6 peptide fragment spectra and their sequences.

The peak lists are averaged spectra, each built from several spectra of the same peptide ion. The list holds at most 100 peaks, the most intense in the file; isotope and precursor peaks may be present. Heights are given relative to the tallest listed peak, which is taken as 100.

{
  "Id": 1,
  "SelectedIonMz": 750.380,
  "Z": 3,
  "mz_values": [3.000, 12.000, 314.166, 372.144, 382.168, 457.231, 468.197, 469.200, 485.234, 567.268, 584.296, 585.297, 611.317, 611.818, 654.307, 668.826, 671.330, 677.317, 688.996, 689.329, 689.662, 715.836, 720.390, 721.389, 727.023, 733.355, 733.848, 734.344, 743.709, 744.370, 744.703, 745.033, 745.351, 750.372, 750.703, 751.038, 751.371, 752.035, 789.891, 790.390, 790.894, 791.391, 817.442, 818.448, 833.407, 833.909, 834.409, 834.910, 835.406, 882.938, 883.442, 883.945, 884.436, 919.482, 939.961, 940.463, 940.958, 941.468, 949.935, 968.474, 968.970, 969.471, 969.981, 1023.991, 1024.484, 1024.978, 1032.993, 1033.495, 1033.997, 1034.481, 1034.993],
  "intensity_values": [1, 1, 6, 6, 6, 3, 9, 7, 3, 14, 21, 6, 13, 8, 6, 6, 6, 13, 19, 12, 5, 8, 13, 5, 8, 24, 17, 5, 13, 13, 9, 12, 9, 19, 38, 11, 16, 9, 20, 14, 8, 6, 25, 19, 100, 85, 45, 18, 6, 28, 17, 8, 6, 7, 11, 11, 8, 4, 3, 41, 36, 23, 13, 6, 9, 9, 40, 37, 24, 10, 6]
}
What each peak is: y11(2+) 611.32 | y12(2+) +D 668.83 | y13(2+) +E 733.36 | y14(2+) +L 789.89 | y15(2+) +S 833.41 | y16(2+) +V 882.94 | y17(2+) +N 939.96 | y18(2+) +G 968.47 | y19(2+) +E 1032.99 | y19(3+) 689.00 | b3 +ALE 314.17 | b5 +GN 485.23 | b6 +V 584.30 | b7 +S 671.33 | y19-H2O(2+) 1023.99 | y19-NH3(2+) 1024.48 | b5-NH3 468.20 | b6-NH3 567.27 | b7-NH3 654.31 | a5 457.23 | p-H2O(3+) 744.37 | p(3+) 750.37 | b6+i 585.30 | y11(2+)+i 611.82 | y19(3+)+i 689.33 | y19(3+)+2i 689.66 | y13(2+)+i 733.85 | y13(2+)+2i 734.34 | p-H2O(3+)+i 744.70 | p-H2O(3+)+2i 745.03 | p(3+)+i 750.70 | p(3+)+2i 751.04 | p(3+)+3i 751.37 | y14(2+)+i 790.39 | y14(2+)+2i 790.89 | y14(2+)+3i 791.39 | y15(2+)+i 833.91 | y15(2+)+2i 834.41 | y15(2+)+3i 834.91 | y16(2+)+i 883.44 | y16(2+)+2i 883.95 | y16(2+)+3i 884.44 | y17(2+)+i 940.46 | y17(2+)+2i 940.96 | y17(2+)+3i 941.47 | y18(2+)+i 968.97 | y18(2+)+2i 969.47 | y18(2+)+3i 969.98 | y19-NH3(2+)+i 1024.98 | y19(2+)+i 1033.50 | y19(2+)+2i 1034.00 | y19(2+)+3i 1034.48
Leading candidate: ALEGNVSLEDLNEGVRPGHSR
P(correct): 90%
Chemical formula: C93H153N31O34; Explained intensity: 85%

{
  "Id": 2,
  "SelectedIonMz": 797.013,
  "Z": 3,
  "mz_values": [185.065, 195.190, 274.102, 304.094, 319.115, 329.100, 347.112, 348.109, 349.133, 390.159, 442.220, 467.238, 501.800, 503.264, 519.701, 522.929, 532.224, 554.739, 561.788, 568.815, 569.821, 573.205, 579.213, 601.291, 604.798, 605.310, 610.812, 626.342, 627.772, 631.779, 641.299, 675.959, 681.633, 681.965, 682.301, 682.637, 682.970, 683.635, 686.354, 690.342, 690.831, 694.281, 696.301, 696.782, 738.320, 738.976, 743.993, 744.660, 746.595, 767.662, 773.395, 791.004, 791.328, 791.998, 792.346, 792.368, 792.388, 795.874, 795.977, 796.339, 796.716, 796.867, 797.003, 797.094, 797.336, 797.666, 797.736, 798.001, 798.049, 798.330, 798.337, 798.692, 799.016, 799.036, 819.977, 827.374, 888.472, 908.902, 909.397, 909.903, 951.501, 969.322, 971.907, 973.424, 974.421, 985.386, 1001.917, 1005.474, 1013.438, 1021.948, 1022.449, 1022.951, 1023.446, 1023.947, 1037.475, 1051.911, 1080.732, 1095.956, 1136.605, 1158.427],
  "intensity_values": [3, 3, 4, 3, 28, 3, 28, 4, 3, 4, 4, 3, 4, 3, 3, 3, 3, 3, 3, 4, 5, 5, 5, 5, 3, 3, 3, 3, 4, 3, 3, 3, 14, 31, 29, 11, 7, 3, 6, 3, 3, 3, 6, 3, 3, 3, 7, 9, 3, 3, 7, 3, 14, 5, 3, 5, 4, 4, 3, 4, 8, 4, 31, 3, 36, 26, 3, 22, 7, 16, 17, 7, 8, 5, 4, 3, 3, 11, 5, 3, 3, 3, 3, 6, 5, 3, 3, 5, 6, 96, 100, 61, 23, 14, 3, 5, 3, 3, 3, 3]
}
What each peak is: y5 686.35 | y6 +S 773.40 | y10(2+) 604.80 | y13(2+) +GGG 690.34 | y16(2+) +C(cam)GG 827.37 | y17(2+) +Y 908.90 | y18(2+) +E 973.42 | y19(2+) +P 1021.95 | y19(3+) 681.63 | b2 +C(cam)W 347.11 | b4 +PE 573.21 | y19-NH3(2+) 1013.44 | b2-H2O 329.10 | b18-NH3(2+) 985.39 | a2 319.12 | p-H2O(3+) 791.00 | p-NH3(3+) 791.33 | p(3+) 797.00 | int(PEY) 390.16 | b2+i 348.11 | y10(2+)+i 605.31 | y19(3+)+i 681.97 | y19(3+)+2i 682.30 | y19(3+)+3i 682.64 | p(3+)+i 797.34 | p(3+)+2i 797.67 | p(3+)+3i 798.00 | y17(2+)+i 909.40 | y17(2+)+2i 909.90 | y19(2+)+i 1022.45 | y19(2+)+2i 1022.95 | y19(2+)+3i 1023.45
Leading candidate: C(cam)WPEYC(cam)GGGGGGHQLSPWDIR
P(correct): 99%
Chemical formula: C104H145N31O31S2; Explained intensity: 68%

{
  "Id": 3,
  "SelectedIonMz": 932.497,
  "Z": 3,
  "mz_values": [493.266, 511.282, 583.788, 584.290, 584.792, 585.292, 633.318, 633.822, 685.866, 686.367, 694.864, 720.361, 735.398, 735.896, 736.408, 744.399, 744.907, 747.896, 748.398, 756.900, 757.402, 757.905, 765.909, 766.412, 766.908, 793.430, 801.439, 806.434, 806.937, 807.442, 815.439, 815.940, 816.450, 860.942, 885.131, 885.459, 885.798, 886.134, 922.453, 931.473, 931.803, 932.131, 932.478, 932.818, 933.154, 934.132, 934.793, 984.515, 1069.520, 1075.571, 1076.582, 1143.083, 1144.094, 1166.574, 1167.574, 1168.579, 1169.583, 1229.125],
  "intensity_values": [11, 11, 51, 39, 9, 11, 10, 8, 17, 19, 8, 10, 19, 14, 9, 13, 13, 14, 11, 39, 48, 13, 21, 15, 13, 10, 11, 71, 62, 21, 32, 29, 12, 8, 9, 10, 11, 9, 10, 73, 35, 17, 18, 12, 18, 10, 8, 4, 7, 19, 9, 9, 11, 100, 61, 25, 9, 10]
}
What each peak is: y7 720.36 | y9 +TT 922.45 | y10 +F 1069.52 | y11 +P 1166.57 | y11(2+) 583.79 | y12(2+) +V 633.32 | y17(2+) 860.94 | y22(2+) 1143.08 | y24(2+) +TA 1229.13 | y26(3+) +PV 885.13 | b6 511.28 | b11 1075.57 | b16(2+) 765.91 | b17(2+) +V 815.44 | b6-H2O 493.27 | b16-H2O(2+) 756.90 | b17-H2O(2+) 806.43 | p(3+) 932.48 | y11(2+)+i 584.29 | y11(2+)+2i 584.79 | y11(2+)+3i 585.29 | y12(2+)+i 633.82 | b16-H2O(2+)+i 757.40 | b16-H2O(2+)+2i 757.91 | b16(2+)+i 766.41 | b16(2+)+2i 766.91 | b17-H2O(2+)+i 806.94 | b17-H2O(2+)+2i 807.44 | b17(2+)+i 815.94 | b17(2+)+2i 816.45 | y26(3+)+i 885.46 | y26(3+)+2i 885.80 | y26(3+)+3i 886.13 | p(3+)+i 932.82 | p(3+)+2i 933.15 | b11+i 1076.58 | y11+i 1167.57 | y11+2i 1168.58 | y11+3i 1169.58
Leading candidate: AAPVTAPRPDVPLGSTVPFTTMQGAVSK
P(correct): 90%
Chemical formula: C124H203N33O38S; Explained intensity: 74%

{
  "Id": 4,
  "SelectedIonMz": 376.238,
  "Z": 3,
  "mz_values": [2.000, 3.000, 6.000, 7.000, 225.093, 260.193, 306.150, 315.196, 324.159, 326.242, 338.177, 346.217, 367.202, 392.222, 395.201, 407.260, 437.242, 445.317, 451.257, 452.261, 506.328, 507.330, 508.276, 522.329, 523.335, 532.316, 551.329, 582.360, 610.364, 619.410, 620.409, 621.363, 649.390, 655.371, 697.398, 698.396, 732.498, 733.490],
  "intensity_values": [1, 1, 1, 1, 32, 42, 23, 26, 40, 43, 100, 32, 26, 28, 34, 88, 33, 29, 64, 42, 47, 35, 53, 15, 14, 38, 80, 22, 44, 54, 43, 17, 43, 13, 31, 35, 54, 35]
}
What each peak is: y2 +LK 260.19 | y3 +F 407.26 | y4 +V 506.33 | y5 +L 619.41 | y6 +I 732.50 | b4 395.20 | b5 +I 508.28 | b6 +L 621.36 | a4 367.20 | int(VSH-H2O) 306.15 | int(VSH) 324.16 | int(ILV) 326.24 | int(SHI) 338.18 | int(VSHI) 437.24 | int(SHIL) 451.26 | y5+i 620.41 | y6+i 733.49
Leading candidate: AVSHILVFLK
P(correct): 99%
Chemical formula: C55H91N13O12; Explained intensity: 59%

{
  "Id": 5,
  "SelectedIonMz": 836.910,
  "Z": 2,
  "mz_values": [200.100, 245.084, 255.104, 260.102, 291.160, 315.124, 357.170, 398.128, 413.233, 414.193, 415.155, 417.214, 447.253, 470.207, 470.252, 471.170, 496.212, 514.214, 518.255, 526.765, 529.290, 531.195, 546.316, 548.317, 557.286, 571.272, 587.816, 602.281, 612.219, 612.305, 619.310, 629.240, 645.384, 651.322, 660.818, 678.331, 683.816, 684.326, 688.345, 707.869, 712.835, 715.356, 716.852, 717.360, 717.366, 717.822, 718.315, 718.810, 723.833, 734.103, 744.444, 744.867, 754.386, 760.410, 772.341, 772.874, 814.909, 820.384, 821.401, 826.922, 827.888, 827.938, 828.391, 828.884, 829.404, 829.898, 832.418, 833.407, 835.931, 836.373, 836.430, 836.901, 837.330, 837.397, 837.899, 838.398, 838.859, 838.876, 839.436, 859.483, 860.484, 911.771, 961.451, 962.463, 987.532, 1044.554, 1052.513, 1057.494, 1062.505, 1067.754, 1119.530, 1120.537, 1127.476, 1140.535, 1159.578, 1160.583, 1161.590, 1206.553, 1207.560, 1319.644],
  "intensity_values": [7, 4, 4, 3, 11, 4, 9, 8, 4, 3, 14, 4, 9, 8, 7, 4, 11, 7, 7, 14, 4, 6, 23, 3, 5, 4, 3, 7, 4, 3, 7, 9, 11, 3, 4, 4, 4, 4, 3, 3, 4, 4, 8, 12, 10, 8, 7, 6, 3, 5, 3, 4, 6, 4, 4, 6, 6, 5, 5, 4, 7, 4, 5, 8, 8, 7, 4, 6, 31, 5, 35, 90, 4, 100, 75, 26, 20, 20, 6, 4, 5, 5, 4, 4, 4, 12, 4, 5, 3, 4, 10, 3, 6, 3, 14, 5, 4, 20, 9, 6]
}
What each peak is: y3 +SGK 291.16 | y5 +GV 447.25 | y6 +V 546.32 | y7 +V 645.38 | y8 +V 744.44 | y9 +D 859.48 | y10 +Q 987.53 | y11 +G 1044.55 | y12 +D 1159.58 | y16(2+) 772.87 | b5 415.16 | b6 +V 514.21 | b7 +D 629.24 | b12 1127.48 | y6-NH3 529.29 | y12-H2O(2+) 571.27 | y14-H2O(2+) 678.33 | b5-NH3 398.13 | b6-H2O 496.21 | b7-NH3 612.22 | p-H2O(2+) 827.89 | p(2+) 836.90 | int(DVVV) 413.23 | p-H2O(2+)+i 828.39 | p-H2O(2+)+2i 828.88 | p(2+)+i 837.40 | p(2+)+2i 837.90 | p(2+)+3i 838.40 | y12+i 1160.58 | y12+2i 1161.59
Leading candidate: AGGNDVDGQDVVVGVSGK
P(correct): 99%
Chemical formula: C68H113N21O28; Explained intensity: 51%

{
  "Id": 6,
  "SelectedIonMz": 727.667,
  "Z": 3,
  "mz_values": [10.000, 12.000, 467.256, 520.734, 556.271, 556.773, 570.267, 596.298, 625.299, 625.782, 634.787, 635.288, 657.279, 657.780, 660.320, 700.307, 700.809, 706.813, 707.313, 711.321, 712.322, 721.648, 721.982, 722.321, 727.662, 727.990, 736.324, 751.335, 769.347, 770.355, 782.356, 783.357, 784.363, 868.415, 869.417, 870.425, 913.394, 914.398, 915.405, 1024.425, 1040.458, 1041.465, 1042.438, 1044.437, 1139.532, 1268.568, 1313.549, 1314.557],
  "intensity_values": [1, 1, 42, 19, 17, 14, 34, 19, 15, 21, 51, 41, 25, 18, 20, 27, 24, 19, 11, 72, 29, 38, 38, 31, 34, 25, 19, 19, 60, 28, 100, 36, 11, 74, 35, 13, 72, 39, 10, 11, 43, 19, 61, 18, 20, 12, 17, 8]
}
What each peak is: y4 467.26 | y5 +E 596.30 | y6 +D 711.32 | y7 +A 782.36 | y8 +M 913.39 | y9 +E 1042.44 | y12 +N(deam)GV 1313.55 | y12(2+) 657.28 | y13(2+) +V 706.81 | b7 625.30 | b9 +GS 769.35 | b10 +V 868.42 | b12 +N(deam)G 1040.46 | b12(2+) 520.73 | b13 +V 1139.53 | b13(2+) 570.27 | b14 +E 1268.57 | b14(2+) 634.79 | b15(2+) +M 700.31 | y9-H2O 1024.43 | b9-H2O 751.34 | b14-H2O(2+) 625.78 | p-H2O(3+) 721.65 | p(3+) 727.66 | b14(2+)+i 635.29 | y12(2+)+i 657.78 | b15(2+)+i 700.81 | y13(2+)+i 707.31 | y6+i 712.32 | p-H2O(3+)+i 721.98 | p-H2O(3+)+2i 722.32 | p(3+)+i 727.99 | b9+i 770.36 | y7+i 783.36 | y7+2i 784.36 | b10+i 869.42 | b10+2i 870.43 | y8+i 914.40 | y8+2i 915.41 | b12+i 1041.47 | y12+i 1314.56
Leading candidate: AGRPGADGSVN(deam)GVEMADEPTLH
P(correct): 90%
Chemical formula: C89H141N27O35S; Explained intensity: 94%

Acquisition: Sample source (organism): Zea mays. These are CID spectra.